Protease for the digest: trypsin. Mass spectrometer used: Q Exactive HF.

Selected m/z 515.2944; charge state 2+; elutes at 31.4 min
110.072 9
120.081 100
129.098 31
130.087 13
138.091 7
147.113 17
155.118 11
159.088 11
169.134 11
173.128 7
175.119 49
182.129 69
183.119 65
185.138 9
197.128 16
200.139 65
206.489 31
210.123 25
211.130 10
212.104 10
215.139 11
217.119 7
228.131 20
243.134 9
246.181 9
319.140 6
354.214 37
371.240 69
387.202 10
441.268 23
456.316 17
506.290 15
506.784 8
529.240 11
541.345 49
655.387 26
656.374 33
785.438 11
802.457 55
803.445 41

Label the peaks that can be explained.
imm F 120.081; PV-CO internal 169.134; y1 175.119; PV internal 197.128; a2 200.139; b2-H2O 210.123; b2 228.131; FNG internal 319.140; y3-NH3 354.214; y3 371.240; parent-H2O²⁺ 506.290; parent-NH3²⁺ 506.784; b5-NH3 529.240; y5 541.345; y6 655.387; y7 802.457

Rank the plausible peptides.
{"QVFNGIPVR": "99%"}

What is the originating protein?
Aspartate carbamoyltransferase catalytic subunit (pyrB, Q8U373), residues 289 to 297.

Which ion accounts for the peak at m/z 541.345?
m/z 541.345 is y5: the last 5 residues (GIPVR), charge 1+.